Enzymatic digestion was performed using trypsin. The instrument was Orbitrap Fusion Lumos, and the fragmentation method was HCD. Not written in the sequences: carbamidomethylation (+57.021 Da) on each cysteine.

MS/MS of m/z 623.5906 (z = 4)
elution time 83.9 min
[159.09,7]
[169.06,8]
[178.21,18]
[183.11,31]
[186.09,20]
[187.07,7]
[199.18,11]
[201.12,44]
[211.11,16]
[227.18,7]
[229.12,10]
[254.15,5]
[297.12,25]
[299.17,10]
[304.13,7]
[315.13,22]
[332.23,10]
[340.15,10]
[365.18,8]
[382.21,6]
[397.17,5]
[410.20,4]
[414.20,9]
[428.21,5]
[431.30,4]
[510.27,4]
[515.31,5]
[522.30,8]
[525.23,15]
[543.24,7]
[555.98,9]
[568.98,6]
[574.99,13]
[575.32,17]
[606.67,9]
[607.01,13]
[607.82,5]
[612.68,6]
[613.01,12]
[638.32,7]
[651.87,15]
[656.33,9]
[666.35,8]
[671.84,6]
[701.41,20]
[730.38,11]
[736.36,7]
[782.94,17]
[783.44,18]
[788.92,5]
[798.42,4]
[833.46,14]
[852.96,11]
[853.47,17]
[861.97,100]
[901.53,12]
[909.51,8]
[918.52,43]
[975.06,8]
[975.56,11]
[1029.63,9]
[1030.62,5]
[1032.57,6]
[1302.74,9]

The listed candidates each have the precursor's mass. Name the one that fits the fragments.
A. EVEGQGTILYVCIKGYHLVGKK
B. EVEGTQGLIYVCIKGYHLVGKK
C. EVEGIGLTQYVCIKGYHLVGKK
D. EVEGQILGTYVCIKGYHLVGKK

The peptide is EVEGQILGTYVCIKGYHLVGKK (D). Looking at matched b and y ions, we get 13 for A, 11 for B, 11 for C and 20 for D.

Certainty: firm, 99%
Annotated peaks: int. EG-H2O at 169.06, int. GQ at 186.09, int. EG at 187.07, int. IL-CO at 199.18, a2 at 201.12, b2-H2O at 211.11, int. IL at 227.18, b2 at 229.12, int. EGQ-H2O at 297.12, int. GQI at 299.17, int. EGQ at 315.13, y3 at 332.23, b3-H2O at 340.15, b4-H2O at 397.17, int. VEGQ at 414.20, int. EGQI at 428.21, y4 at 431.30, y9^2 at 515.31, y13^3 at 522.30, b5-H2O at 525.23, b5 at 543.24, y14^3 at 555.98, y15^3 at 574.99, y15^3 isotope at 575.32, y16^3 at 612.68, y16^3 isotope at 613.01, b6-H2O at 638.32, y11^2 at 651.87, b6 at 656.33, y12^2 at 701.41, y13^2 at 782.94, y13^2 isotope at 783.44, y14^2 at 833.46, y15-H2O^2 at 852.96, y15-H2O^2 isotope at 853.47, y15^2 at 861.97, y8 at 901.53, y16-H2O^2 at 909.51, y16^2 at 918.52, y17^2 at 975.06, y17^2 isotope at 975.56, y9 at 1029.63, y11 at 1302.74